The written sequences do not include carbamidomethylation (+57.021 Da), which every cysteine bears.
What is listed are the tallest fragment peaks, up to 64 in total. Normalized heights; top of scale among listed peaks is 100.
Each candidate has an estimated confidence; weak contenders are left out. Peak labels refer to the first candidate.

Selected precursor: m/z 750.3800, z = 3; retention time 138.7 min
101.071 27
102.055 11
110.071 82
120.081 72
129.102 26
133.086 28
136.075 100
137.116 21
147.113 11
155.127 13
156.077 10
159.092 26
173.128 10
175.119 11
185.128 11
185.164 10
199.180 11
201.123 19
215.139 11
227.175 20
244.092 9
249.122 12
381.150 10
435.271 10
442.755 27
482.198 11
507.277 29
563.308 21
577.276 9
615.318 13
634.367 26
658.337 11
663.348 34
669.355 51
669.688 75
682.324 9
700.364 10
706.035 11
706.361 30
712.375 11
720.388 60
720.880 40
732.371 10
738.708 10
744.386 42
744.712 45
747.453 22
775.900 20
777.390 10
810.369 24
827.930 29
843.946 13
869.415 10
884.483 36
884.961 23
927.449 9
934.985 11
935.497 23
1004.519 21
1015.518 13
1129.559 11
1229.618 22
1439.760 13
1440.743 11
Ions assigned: 175.119 is y(1) +R; 435.271 is y(3) +LF; 634.367 is y(5) +QA; 747.453 is y(6) +L; 442.755 is y(7)++ +H; 507.277 is y(8)++ +E; 1229.618 is y(10) +TD; 615.318 is y(10)++; 1439.760 is y(12) +PL; 720.388 is y(12)++; 827.930 is y(14)++ +SQ; 884.483 is y(15)++ +L; 934.985 is y(16)++ +T; 669.355 is y(17)+++ +H; 244.092 is b(2) +N[Deamidated]Q; 381.150 is b(3) +H; 482.198 is b(4) +T; 682.324 is b(6) +LS; 810.369 is b(7) +Q; 663.348 is y(11)-NH3++; 775.900 is y(13)-NH3++; 577.276 is b(5)-H2O; 744.386 is precursor-H2O+++; 744.712 is precursor-NH3+++; 173.128 is internal LS-CO; 185.128 is internal AL; 201.123 is internal LS; 215.139 is internal TL; 101.071 is imm(Q); 102.055 is imm(E); 110.071 is imm(H); 120.081 is imm(F); 669.688 is y(17)+++ iso1
Assignment: N[Deamidated]QHTLSQPLTDEHLQALFR (fair, 65%); NQ[Deamidated]HTLSQPLTDEHLQALFR (speculative, 30%)
From protein: EPM2A-interacting protein 1 (EPM2AIP1, Q7L775); Position in protein: 567-585; Protein's organism: Homo sapiens

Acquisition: Species sampled: Homo sapiens. Enzyme used for proteolysis: trypsin. Fragmentation was done with HCD.